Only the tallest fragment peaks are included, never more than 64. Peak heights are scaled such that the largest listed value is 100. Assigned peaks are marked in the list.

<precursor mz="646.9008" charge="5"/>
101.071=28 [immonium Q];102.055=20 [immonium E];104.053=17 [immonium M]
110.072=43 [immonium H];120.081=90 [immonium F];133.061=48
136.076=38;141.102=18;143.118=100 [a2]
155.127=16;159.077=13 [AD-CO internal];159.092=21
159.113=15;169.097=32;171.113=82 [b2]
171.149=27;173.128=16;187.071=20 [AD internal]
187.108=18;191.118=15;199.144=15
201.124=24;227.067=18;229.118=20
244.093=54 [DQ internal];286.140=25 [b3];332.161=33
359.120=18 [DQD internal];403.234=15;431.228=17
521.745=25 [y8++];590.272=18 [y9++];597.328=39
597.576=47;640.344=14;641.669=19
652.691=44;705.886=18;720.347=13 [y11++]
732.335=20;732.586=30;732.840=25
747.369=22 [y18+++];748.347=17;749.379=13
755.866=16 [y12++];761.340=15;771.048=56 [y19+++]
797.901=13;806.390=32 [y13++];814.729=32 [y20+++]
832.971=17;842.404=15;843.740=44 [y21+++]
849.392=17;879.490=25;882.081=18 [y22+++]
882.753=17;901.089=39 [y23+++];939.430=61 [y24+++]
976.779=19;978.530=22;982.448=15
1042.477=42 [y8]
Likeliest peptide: VADQDGDSMATREELTAFLHPEEFPHMR via the M+1 peak - fairly confident, 90%
Chemical formula: C138H209N39O47S2; Theoretical neutral mass: 3228.4604 Da; Source protein: Reticulocalbin-3 (RCN3, Q96D15); Neutral mass: 3229.468 Da (M+1 peak)

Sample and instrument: Sample: Homo sapiens. Sample conditions: material: cells; strain: 143B.TK- and its rho0 derivative (mixed); method: SILAC labelling, Q Exactive; silac mix: rho0 cells versus parental 143B.TK- cells. Protease: trypsin. Fragmentation used: HCD.